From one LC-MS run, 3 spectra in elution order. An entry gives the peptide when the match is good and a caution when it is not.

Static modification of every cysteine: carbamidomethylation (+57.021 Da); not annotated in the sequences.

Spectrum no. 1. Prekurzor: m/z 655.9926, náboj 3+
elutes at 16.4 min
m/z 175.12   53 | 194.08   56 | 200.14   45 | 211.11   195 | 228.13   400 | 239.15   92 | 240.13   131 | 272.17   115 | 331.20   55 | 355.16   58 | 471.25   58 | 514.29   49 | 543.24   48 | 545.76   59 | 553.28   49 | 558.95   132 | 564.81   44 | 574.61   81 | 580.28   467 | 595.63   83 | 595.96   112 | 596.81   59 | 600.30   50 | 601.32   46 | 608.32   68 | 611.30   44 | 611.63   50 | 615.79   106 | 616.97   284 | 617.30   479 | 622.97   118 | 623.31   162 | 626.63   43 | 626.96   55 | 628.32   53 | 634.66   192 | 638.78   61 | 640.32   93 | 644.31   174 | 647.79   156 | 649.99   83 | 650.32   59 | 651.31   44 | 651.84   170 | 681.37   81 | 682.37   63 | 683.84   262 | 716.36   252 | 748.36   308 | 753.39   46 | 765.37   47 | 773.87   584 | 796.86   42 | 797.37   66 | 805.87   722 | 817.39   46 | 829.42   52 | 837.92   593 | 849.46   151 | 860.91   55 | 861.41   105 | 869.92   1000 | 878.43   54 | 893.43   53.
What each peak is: 175.12 [y(1) +R], 272.17 [y(2) +P], 596.81 [y(11)++], 640.32 [y(12)++ +S], 683.84 [y(13)++ +S], 748.36 [y(14)++ +E], 805.87 [y(15)++ +D], 869.92 [y(16)++ +K], 580.28 [y(16)+++], 228.13 [b(2) +VQ], 471.25 [b(4) +KD], 600.30 [b(5) +E], 564.81 [y(11)-CH4SO++], 608.32 [y(12)-CH4SO++], 651.84 [y(13)-CH4SO++], 716.36 [y(14)-CH4SO++], 773.87 [y(15)-CH4SO++], 796.86 [y(15)-H2O++], 797.37 [y(15)-NH3++], 837.92 [y(16)-CH4SO++], 860.91 [y(16)-H2O++], 861.41 [y(16)-NH3++], 211.11 [b(2)-NH3], 200.14 [a(2)], 634.66 [precursor-CH4SO+++], 649.99 [precursor-H2O+++], 650.32 [precursor-NH3+++]
ID: VQKDESSTGSLAM(ox)STRPR
Match probability: 90%
Modifications: oxidation on M13
Monoisotopic mass: 1964.9586 Da
Bond coverage: 8 of 17
Protein match: Nucleolar protein 8 (NOL8, Q76FK4)
Residues: 223-240
Observed mass: 1964.956 Da

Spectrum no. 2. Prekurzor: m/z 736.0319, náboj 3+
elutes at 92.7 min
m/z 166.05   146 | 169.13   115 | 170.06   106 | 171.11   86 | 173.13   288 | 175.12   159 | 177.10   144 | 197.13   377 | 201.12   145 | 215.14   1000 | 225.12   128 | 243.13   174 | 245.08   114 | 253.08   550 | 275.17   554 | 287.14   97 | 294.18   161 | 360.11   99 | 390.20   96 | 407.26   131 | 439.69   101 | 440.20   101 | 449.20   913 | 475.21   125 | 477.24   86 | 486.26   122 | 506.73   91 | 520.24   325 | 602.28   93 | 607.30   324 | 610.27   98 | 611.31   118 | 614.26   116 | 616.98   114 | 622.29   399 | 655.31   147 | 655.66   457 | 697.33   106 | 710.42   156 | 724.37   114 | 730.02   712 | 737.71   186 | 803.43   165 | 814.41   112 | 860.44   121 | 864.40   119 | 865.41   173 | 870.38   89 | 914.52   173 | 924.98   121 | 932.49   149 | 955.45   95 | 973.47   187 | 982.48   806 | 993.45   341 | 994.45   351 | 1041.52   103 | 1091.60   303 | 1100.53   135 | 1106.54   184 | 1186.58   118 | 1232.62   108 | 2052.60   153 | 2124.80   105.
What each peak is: 275.17 [y(3) +GAK], 390.20 [y(4) +D], 622.29 [y(6) +TM], 864.40 [y(8) +EL], 993.45 [y(9) +E], 1106.54 [y(10) +L], 860.44 [y(15)++], 924.98 [y(16)++ +E], 616.98 [y(16)+++], 982.48 [y(17)++ +N(deam)], 243.13 [b(2) +EL], 1100.53 [b(9)], 201.12 [y(2)-NH3], 973.47 [y(17)-H2O++], 225.12 [b(2)-H2O], 215.14 [a(2)], 730.02 [precursor-H2O+++], 486.26 [internal-EDKL], 994.45 [y(9) isotope]
ID: ELN(deam)EDKLEKLEELTMDGAK
Match probability: 99%
Modifications: deamidation on N3
Monoisotopic mass: 2205.0722 Da
Bond coverage: 9 of 18
Protein match: Nucleolar protein 56 (NOP56, O00567)
Residues: 222-240
Observed mass: 2205.074 Da

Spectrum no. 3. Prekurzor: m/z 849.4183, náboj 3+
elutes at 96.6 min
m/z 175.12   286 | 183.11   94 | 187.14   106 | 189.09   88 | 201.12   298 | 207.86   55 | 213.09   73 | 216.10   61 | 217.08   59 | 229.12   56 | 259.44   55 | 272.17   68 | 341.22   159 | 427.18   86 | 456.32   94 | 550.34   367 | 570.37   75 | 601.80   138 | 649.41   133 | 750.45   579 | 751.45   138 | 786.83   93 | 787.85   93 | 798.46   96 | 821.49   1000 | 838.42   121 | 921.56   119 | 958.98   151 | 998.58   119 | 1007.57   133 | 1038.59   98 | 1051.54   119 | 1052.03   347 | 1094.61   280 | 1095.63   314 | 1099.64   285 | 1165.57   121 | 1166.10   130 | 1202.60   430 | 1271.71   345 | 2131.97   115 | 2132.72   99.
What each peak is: 175.12 [y(1) +R], 550.34 [y(4) +VYL], 649.41 [y(5) +V], 750.45 [y(6) +T], 821.49 [y(7) +A], 1007.57 [y(9) +SV], 1094.61 [y(10) +S], 958.98 [y(17)++], 1052.03 [y(19)++ +GQ(deam)], 1165.57 [y(21)++ +NL], 217.08 [b(2) +SE], 427.18 [b(4)-NH3], 189.09 [a(2)], 183.11 [internal-TV-H2O], 201.12 [internal-TV], 213.09 [internal-PD]
ID: SENLGQ(deam)GDKPDYFSSVATVVYLR
Match probability: 45%
Alternatives: SEN(deam)LGQGDKPDYFSSVATVVYLR (40%)
Protein match: Replication protein A 70 kDa DNA-binding subunit (RPA1, P27694)
Residues: 450-472
Observed mass: 2545.233 Da

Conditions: Sampled organism(s): Homo sapiens. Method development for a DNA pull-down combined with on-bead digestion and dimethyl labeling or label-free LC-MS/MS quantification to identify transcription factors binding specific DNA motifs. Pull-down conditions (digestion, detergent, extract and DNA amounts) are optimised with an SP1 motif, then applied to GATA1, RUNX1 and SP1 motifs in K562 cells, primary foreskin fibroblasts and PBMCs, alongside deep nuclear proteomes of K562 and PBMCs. Nuclear extracts incubated with immobilised DNA baits; on-bead digestion, direct dimethyl labeling (forward/reverse swap) or label-free; nuclear proteomes by FASP with SAX fractionation and UPS2 spike-in; Q Exactive LC-MS/MS. The sample: method: label-free. Proteins were proteolysed with trypsin. Precursor fragmentation: HCD.